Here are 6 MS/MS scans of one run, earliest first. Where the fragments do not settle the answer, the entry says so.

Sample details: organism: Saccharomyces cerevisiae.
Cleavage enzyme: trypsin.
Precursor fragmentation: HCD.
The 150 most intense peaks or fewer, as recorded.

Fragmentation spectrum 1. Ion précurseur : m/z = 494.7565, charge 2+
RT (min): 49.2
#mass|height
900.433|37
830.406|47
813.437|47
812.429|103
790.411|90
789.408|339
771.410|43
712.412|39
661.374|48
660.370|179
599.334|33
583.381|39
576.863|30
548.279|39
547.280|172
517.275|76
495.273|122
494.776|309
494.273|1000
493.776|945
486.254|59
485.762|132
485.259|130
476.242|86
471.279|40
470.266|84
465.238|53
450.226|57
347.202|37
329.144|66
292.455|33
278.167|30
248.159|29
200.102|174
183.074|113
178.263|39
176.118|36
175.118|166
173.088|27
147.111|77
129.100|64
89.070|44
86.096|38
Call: AQELAEATR (secure)
Modifications: none
Formula: C40H69N13O16
Monoisotopic mass: 987.4985 Da
Precursor error: -0.1 ppm
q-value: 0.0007
Neutral mass: 987.498 Da
Matched peaks:
- 175.118: y(1) +R
- 347.202: y(3) +AT
- 476.242: y(4) +E
- 547.280: y(5) +A
- 660.370: y(6) +L
- 789.408: y(7) +E
- 200.102: b(2) +AQ
- 329.144: b(3) +E
- 900.433: y(8)-17
- 450.226: y(8)-18(2+)
- 183.074: b(2)-17
- 86.096: imm L/I
- 548.279: y(5) M+1
- 661.374: y(6) M+1
- 790.411: y(7) M+1

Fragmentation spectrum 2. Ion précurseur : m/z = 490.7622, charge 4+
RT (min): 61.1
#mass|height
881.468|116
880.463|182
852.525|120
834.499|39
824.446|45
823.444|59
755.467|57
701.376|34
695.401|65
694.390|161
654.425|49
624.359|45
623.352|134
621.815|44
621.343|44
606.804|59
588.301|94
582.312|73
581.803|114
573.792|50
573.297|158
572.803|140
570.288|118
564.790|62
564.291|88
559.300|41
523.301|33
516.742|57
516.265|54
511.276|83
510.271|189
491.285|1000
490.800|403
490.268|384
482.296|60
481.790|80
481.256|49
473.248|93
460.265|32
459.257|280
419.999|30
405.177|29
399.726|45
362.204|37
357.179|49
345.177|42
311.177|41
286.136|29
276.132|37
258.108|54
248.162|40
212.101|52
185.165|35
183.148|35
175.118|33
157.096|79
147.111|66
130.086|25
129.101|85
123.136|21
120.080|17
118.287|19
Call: QHGSNKPNVLSPIEPNTK (probable)
Modifications: none
Formula: C84H138N26O28
Monoisotopic mass: 1959.0174 Da
Precursor error: +1.2 ppm
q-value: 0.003
Neutral mass: 1959.020 Da
Matched peaks:
- 147.111: y(1) +K
- 248.162: y(2) +T
- 362.204: y(3) +N
- 459.257: y(4) +P
- 588.301: y(5) +E
- 701.376: y(6) +I
- 399.726: y(7)(2+) +P
- 581.803: b(11)(2+)
- 130.086: y(1)-17
- 345.177: y(3)-17
- 570.288: y(5)-18
- 286.136: y(5)-17(2+)
- 572.803: b(11)-18(2+)
- 573.297: b(11)-17(2+)
- 621.815: b(12)-17(2+)
- 460.265: y(4) M+1

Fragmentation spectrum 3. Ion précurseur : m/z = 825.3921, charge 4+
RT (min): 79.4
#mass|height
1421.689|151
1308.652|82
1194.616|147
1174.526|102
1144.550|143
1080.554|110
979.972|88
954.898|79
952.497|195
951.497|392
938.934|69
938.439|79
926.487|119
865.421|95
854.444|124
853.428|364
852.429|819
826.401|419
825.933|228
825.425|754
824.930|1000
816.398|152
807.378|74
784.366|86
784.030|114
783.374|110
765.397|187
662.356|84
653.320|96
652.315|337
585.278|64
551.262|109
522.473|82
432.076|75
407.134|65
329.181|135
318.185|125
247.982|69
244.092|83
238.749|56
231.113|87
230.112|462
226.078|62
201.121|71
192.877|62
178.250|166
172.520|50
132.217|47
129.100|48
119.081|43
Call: TQVPHVYTMSPTKEEM[+15.9949]TQNEVSITC[+71.0371]MVK (favoured); alternatively TQVPHVYTM[+15.9949]SPTKEEMTQNEVSITC[+71.0371]MVK (outside chance)
Neutral mass: 3297.539 Da
Matched peaks (top candidate):
- 551.262: y(4)
- 652.315: y(5) +T
- 765.397: y(6) +I
- 852.429: y(7) +S
- 951.497: y(8) +V
- 1080.554: y(9) +E
- 230.112: b(2) +TQ
- 329.181: b(3) +V
- 662.356: b(6) +PHV
- 1144.550: b(10)
- 938.439: b(16)(2+)
- 1174.526: b(20)(2+)
- 201.121: int(SI)
- 244.092: int(NE)
- 653.320: y(5) M+1
- 853.428: y(7) M+1
- 938.934: b(16)(2+) M+1
- 952.497: y(8) M+1

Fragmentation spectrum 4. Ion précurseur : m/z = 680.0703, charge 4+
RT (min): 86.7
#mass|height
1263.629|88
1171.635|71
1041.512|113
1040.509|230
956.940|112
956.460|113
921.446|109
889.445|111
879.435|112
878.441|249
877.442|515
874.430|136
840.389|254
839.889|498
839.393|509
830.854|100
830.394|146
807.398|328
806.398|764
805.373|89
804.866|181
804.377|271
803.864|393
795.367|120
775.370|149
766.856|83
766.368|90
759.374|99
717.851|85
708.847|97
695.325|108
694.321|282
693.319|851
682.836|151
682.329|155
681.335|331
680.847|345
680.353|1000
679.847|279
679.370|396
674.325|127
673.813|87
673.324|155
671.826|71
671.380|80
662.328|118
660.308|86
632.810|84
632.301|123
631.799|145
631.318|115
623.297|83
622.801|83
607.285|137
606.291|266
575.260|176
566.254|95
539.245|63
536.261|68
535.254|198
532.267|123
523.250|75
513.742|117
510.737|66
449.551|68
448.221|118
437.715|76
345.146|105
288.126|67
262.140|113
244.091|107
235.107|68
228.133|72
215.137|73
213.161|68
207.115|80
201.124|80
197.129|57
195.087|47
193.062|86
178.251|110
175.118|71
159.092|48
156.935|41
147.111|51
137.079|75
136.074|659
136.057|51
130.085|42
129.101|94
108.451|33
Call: GHSHIVQDC[+71.0371]TLTADGAYALSASWDK (probable)
Neutral mass: 2716.252 Da
Matched peaks:
- 147.111: y(1) +K
- 262.140: y(2) +D
- 448.221: y(3) +W
- 535.254: y(4) +S
- 606.291: y(5) +A
- 693.319: y(6) +S
- 806.398: y(7) +L
- 877.442: y(8) +A
- 1040.509: y(9) +Y
- 195.087: b(2) +GH
- 532.267: b(5) +SHI
- 874.430: b(8) +VQD
- 437.715: b(8)(2+)
- 575.260: b(10)(2+) +C[+71.0371]T
- 631.799: b(11)(2+) +L
- 682.329: b(12)(2+) +T
- 717.851: b(13)(2+) +A
- 775.370: b(14)(2+) +D
- 803.864: b(15)(2+) +G
- 839.393: b(16)(2+) +A
- 129.101: y(1)-18
- 130.085: y(1)-17
- 566.254: b(10)-18(2+)
- 622.801: b(11)-18(2+)
- 623.297: b(11)-17(2+)
- 673.324: b(12)-18(2+)
- 673.813: b(12)-17(2+)
- 708.847: b(13)-18(2+)
- 766.368: b(14)-18(2+)
- 766.856: b(14)-17(2+)
- 795.367: b(15)-17(2+)
- 830.394: b(16)-18(2+)
- 201.124: int(LS)
- 207.115: int(AY-28)
- 213.161: int(IV)
- 228.133: int(VQ)
- 235.107: int(AY)
- 136.074: imm Y
- 159.092: imm W
- 137.079: imm Y M+1
- 536.261: y(4) M+1
- 632.301: b(11)(2+) M+1
- 682.836: b(12)(2+) M+1
- 694.321: y(6) M+1
- 695.325: y(6) M+2
- 807.398: y(7) M+1
- 839.889: b(16)(2+) M+1
- 840.389: b(16)(2+) M+2
- 878.441: y(8) M+1
- 1041.512: y(9) M+1

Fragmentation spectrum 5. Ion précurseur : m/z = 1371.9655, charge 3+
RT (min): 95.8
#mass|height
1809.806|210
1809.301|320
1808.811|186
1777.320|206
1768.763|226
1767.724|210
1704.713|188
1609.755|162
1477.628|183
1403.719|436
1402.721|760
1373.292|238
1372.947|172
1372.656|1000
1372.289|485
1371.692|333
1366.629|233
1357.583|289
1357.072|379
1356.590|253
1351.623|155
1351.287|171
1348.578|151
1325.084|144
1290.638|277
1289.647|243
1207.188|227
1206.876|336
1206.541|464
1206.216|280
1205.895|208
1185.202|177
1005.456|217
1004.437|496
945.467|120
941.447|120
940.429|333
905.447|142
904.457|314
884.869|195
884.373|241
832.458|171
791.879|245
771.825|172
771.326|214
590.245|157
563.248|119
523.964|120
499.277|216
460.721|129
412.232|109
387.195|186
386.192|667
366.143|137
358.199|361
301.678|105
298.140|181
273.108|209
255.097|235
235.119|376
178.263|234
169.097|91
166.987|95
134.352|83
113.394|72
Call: [+42.0106]-TEILPHVNDEVLPAEYELNQPEPEHC[+71.0371]PGPESDM[+15.9949]AGK (probable)
Neutral mass: 4112.875 Da
Matched peaks:
- 1004.437: y(10)
- 771.326: y(14)(2+)
- 1767.724: y(16) +PE
- 884.373: y(16)(2+)
- 1356.590: y(24)(2+)
- 273.108: b(2) +[+42.0106]-TE
- 386.192: b(3) +I
- 499.277: b(4) +L
- 832.458: b(7) +PHV
- 1289.647: b(11)
- 1402.721: b(12) +L
- 255.097: b(2)-18
- 358.199: a(3)
- 298.140: int(PAE)
- 590.245: int(PAEYE)
- 387.195: b(3) M+1
- 771.825: y(14)(2+) M+1
- 884.869: y(16)(2+) M+1
- 1403.719: b(12) M+1

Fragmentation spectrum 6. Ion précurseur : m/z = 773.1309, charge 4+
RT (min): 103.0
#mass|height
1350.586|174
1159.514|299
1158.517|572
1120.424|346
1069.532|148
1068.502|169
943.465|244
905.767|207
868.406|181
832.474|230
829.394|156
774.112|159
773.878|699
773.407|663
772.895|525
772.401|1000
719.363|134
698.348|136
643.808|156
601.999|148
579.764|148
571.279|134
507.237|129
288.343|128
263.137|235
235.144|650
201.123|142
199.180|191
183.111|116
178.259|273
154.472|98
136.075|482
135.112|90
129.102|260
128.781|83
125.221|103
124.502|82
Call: YVILNDVHVDIMDYIKPATADDEHFR (uncertain)
Neutral mass: 3088.494 Da
Matched peaks:
- 1158.517: y(10)
- 579.764: y(10)(2+)
- 643.808: y(11)(2+) +K
- 1068.502: y(18)(2+)
- 263.137: b(2) +YV
- 698.348: b(12)-17(2+)
- 235.144: a(2)
- 136.075: imm Y
- 1159.514: y(10) M+1